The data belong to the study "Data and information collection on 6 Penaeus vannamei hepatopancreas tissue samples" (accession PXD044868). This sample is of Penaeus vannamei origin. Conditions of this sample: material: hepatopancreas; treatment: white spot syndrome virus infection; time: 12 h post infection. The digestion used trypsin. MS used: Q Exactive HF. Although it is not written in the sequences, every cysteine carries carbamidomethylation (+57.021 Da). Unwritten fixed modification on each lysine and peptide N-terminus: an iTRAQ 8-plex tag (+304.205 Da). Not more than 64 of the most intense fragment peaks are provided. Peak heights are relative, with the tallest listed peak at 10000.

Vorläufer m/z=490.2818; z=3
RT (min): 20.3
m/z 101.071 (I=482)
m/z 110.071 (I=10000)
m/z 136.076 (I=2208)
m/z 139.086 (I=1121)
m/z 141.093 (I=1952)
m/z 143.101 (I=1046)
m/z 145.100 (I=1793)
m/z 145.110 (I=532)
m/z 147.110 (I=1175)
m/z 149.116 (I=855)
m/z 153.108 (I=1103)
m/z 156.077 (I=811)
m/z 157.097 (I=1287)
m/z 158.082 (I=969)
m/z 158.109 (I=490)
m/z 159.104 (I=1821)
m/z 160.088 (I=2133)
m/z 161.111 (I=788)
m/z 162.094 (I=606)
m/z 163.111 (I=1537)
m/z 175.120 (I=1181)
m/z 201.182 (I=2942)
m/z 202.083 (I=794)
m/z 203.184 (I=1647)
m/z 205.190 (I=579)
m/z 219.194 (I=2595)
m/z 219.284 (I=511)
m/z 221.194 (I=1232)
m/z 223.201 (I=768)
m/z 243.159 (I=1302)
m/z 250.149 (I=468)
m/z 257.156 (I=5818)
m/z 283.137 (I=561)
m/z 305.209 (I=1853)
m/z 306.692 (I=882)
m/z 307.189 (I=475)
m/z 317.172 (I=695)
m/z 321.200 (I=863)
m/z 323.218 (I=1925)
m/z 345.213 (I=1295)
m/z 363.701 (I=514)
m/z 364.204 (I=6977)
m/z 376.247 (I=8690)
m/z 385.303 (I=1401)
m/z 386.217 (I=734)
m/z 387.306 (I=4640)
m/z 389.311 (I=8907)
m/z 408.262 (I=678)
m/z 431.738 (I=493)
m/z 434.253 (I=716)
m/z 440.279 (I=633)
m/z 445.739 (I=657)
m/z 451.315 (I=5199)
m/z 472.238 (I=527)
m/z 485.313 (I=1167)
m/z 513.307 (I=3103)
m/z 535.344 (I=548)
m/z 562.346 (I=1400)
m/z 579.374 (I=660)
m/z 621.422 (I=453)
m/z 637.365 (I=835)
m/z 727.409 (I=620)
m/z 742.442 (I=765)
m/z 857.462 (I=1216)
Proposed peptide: AHVDYQK (near certain)
Molecular formula: C52[13C]14H105N17[15N]2O18
Backbone bonds with an ion: 6 of 6
Protein match: S-adenosylmethionine synthase (C7M84_003584, A0A3R7MAV7)
Protein's organism: Penaeus vannamei
Neutral mass: 1467.824 Da
Residues whose order the peaks leave open: none
Fragment matches: 110.071 is H immonium; 376.247 is b1+; 364.204 is b4++; 257.156 is b2++; 451.315 is y1+; 513.307 is b2+; 136.076 is Y immonium; 305.209 is whole tag; 562.346 is y2-NH3+; 857.462 is y4+; 485.313 is a2+; 306.692 is b3++; 742.442 is y3+; 579.374 is y2+; 445.739 is b5++; 727.409 is b4+; 101.071 is Q immonium